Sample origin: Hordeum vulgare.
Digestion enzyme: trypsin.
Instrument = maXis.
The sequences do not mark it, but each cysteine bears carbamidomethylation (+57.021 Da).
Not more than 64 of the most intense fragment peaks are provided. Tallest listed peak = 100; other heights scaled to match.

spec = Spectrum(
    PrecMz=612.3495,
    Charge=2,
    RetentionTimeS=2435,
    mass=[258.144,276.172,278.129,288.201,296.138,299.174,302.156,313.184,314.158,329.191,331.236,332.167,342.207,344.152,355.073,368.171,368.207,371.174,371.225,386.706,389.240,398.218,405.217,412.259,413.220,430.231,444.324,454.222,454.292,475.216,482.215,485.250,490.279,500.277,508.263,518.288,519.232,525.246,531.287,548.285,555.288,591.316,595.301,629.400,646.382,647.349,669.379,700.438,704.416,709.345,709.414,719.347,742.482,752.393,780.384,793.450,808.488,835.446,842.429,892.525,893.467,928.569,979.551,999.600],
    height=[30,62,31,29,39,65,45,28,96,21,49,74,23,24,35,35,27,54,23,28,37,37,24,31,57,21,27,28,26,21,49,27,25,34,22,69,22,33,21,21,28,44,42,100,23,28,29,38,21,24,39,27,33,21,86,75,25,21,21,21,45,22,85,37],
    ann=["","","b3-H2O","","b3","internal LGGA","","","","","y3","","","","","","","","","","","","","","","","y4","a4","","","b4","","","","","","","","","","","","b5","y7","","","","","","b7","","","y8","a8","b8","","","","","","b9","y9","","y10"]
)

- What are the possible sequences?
  HSAWLGGAILAK, probability 0.90